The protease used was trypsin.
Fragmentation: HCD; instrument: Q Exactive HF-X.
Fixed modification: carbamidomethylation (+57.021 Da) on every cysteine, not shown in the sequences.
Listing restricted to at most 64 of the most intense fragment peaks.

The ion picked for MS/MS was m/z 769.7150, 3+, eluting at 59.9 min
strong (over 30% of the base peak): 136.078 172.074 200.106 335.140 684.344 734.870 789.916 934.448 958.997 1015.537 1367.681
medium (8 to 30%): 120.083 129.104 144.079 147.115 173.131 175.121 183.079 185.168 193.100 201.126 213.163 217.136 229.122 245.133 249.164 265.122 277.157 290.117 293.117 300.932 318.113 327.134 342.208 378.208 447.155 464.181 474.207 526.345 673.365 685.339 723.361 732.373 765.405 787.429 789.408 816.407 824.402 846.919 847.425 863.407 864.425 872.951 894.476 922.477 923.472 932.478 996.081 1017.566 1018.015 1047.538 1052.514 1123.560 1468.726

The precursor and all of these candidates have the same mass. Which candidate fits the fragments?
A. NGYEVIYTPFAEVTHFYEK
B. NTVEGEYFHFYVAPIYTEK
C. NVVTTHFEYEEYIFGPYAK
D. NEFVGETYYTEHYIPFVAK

Choose A, NGYEVIYTPFAEVTHFYEK. The counts of b and y ions that match are 13 for A, 3 for B, 1 for C and 4 for D.

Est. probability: 0.99
Ions assigned: {"120.08": "Imm-F", "129.10": "y1-H2O", "136.08": "Imm-Y", "144.08": "a2", "147.12": "y1", "172.07": "b2", "173.13": "internal VT-CO", "185.17": "internal VI-CO", "201.13": "internal VT", "213.16": "internal VI", "217.14": "internal PF-CO", "229.12": "internal EV", "245.13": "internal PF", "249.16": "internal IY-CO", "265.12": "internal YT", "277.16": "internal IY", "293.12": "internal YE", "318.11": "b3-NH3", "335.14": "b3", "342.21": "internal EVI", "378.21": "internal IYT", "447.16": "b4-NH3", "464.18": "b4", "684.34": "y11^2", "723.36": "y5", "734.87": "y12^2", "816.41": "y13^2", "824.40": "y6", "864.43": "y14-NH3^2", "872.95": "y14^2", "922.48": "y15^2", "923.47": "y7", "1052.51": "y8", "1123.56": "y9", "1367.68": "y11", "1468.73": "y12"}